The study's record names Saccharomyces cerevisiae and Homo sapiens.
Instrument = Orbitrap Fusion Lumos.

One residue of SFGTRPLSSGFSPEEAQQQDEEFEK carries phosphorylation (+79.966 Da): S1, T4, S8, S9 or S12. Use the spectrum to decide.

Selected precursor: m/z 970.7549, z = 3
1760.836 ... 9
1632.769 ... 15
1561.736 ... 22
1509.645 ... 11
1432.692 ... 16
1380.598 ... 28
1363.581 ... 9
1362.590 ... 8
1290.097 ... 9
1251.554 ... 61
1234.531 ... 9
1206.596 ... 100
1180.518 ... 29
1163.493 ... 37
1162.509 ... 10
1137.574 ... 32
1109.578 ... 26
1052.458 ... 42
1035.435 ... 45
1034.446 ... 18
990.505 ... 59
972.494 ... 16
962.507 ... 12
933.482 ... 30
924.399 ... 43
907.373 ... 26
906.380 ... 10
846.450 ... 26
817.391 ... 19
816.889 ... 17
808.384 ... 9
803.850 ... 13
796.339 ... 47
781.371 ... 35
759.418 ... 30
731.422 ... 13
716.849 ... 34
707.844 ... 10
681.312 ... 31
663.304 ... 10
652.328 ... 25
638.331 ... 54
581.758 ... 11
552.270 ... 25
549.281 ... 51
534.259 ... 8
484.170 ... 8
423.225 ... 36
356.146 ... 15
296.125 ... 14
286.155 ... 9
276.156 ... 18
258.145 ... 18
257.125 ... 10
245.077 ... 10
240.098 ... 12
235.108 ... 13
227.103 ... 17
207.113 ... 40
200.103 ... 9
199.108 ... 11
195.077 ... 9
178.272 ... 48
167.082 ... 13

Placement on S12 fits b9 at 933.482, b10 at 990.505 and b11 at 1137.574; placement on S9 does not. The modification must be on S12, not on S8, to fit b9 at 933.482, b10 at 990.505 and b11 at 1137.574. Supporting ion data: b5 at 549.281, b10 at 990.505 and b11 at 1137.574. Fit: S12, not T4. It is on S12, making the peptide SFGTRPLSSGFS[Phospho]PEEAQQQDEEFEK.

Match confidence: 0.99
Assignments: int. PE-CO = 199.108, int. AQ = 200.103, a2 = 207.113, int. PE = 227.103, b2 = 235.108, int. DE = 245.077, int. QQ = 257.125, y2-H2O = 258.145, y2 = 276.156, int. PEE = 356.146, y3 = 423.225, y4-H2O = 534.259, b5 = 549.281, y4 = 552.270, y9-H2O^2 = 581.758, b13-H3PO4^2 = 652.328, y5-H2O = 663.304, y5 = 681.312, b14-H3PO4^2 = 716.849, a7 = 731.422, b7 = 759.418, b15-H3PO4^2 = 781.371, y6 = 796.339, y13^2 = 803.850, b16-H3PO4^2 = 816.889, b16-H3PO4^2 M+1 = 817.391, b8 = 846.450, y7-H2O = 906.380, y7-NH3 = 907.373, y7 = 924.399, b9 = 933.482, a10 = 962.507, b10-H2O = 972.494, b10 = 990.505, y8-H2O = 1034.446, y8-NH3 = 1035.435, y8 = 1052.458, a11 = 1109.578, b11 = 1137.574, y9-H2O = 1162.509, y9-NH3 = 1163.493, y9 = 1180.518, b12-H3PO4 = 1206.596, y10-NH3 = 1234.531, y10 = 1251.554, y11-H2O = 1362.590, y11-NH3 = 1363.581, y11 = 1380.598, b14-H3PO4 = 1432.692, y12 = 1509.645, b15-H3PO4 = 1561.736, b16-H3PO4 = 1632.769, b17-H3PO4 = 1760.836